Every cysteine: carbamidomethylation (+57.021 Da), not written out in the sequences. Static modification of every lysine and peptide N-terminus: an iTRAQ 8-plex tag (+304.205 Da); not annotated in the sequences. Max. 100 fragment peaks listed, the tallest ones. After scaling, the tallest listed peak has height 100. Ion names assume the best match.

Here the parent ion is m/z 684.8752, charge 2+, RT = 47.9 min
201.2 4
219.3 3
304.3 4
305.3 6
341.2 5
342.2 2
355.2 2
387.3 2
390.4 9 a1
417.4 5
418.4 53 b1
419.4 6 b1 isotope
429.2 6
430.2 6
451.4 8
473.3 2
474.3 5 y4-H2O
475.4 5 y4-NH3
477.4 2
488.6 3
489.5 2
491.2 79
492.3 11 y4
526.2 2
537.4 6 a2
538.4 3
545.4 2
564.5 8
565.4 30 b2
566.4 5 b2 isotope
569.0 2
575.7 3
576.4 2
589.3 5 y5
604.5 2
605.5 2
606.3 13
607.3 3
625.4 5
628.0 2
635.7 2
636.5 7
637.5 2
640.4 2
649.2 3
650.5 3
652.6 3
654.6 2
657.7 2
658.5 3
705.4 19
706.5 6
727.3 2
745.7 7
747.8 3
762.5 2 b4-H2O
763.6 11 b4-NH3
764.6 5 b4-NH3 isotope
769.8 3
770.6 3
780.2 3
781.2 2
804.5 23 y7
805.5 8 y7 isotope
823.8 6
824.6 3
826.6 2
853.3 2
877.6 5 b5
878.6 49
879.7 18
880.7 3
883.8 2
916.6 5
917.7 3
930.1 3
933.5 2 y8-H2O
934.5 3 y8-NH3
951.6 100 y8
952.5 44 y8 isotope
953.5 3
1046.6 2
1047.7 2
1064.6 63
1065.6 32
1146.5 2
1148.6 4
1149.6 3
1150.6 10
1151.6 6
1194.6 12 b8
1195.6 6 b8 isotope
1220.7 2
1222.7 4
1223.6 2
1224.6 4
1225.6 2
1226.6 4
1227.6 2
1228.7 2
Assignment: IFTNPTTDR
Estimated probability: 95%
Mods: only the fixed ones; Calculated mass: 1367.7352 Da; Error: +0.5 ppm; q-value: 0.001; Observed mass: 1367.736 Da; Residues whose order the peaks leave open: T3-N4, T6-D8

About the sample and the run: The biological source of the sample is Rattus rattus. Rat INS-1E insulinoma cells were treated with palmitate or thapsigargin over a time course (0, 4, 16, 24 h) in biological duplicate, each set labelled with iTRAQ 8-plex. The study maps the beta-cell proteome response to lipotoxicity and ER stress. Digestion was done with trypsin. Peptides were fragmented with CID and the spectra were recorded on LTQ Orbitrap Velos. Fragment tolerance: 0.5 m/z.